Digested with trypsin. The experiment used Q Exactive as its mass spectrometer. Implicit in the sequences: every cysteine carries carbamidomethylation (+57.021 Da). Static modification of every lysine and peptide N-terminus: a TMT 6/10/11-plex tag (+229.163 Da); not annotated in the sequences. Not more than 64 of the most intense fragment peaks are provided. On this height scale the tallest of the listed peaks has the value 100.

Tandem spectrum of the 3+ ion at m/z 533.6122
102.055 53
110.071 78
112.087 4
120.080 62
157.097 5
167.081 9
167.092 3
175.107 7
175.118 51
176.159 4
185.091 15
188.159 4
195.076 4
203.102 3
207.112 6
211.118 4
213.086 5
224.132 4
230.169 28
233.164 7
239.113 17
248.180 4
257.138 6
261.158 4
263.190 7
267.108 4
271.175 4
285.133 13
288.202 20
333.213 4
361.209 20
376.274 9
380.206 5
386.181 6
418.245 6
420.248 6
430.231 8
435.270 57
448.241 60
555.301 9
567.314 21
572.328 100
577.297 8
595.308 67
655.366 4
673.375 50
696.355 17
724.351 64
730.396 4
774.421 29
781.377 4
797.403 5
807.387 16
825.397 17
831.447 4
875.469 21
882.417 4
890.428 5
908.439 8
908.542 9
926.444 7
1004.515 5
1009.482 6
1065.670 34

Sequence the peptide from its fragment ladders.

The precursor, m/z 533.6122 with charge state 3+, has neutral mass 1597.815 Da.

Here is the y series, read from the C-terminus and starting from water plus a proton (19.018):
y1 175.118: +156.100 = R
y2 288.202: +113.084 = L/I
y3 435.270: +147.068 = F
y4 572.328: +137.058 = H
y5 673.375: +101.047 = T
y6 774.421: +101.046 = T
y7 875.469: +101.048 = T
y8 1004.515: +129.046 = E
The gap from the last y ion to the whole peptide (MH+) is 594.31, which corresponds to an unassigned stretch

With a proton (1.007) as the starting point, the b ladder from the N-terminus reads:
b1 361.209: +360.202 = M with the terminal +229.16
b2 448.241: +87.032 = S
b3 595.308: +147.067 = F
b4 724.351: +129.043 = E
b5 825.397: +101.046 = T
b6 926.444: +101.047 = T

We match the spectrum to MSFETTTHFLR, calculated mass 1597.813 Da. Telling L from I takes more than these masses.

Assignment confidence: secure
Fragment assignments: y1+ (175.118), y2+ (288.202), y3+ (435.270), y4+ (572.328), y5+ (673.375), y6+ (774.421), y7+ (875.469), y8+ (1004.515), b1+ (361.209), b2+ (448.241), b3+ (595.308), b4+ (724.351), b5+ (825.397), b6+ (926.444), y2-NH3+ (271.175), y3-NH3+ (418.245), y4-NH3+ (555.301), y5-H2O+ (655.366), b2-H2O+ (430.231), b3-H2O+ (577.297), b5-H2O+ (807.387), b6-H2O+ (908.439), b7-H2O+ (1009.482), a1+ (333.213), a2+ (420.248), a3+ (567.314), a4+ (696.355), a5+ (797.403), int(TT-CO) (175.107), int(TT-H2O) (185.091), int(TT) (203.102), int(TH-CO) (211.118), int(FL-CO) (233.164), int(TH) (239.113), int(HF-CO) (257.138), int(FL) (261.158), int(HF) (285.133), int(THF) (386.181), immonium E (102.055), immonium H (110.071), immonium R-NH3 (112.087), immonium F (120.080), whole tag (230.169)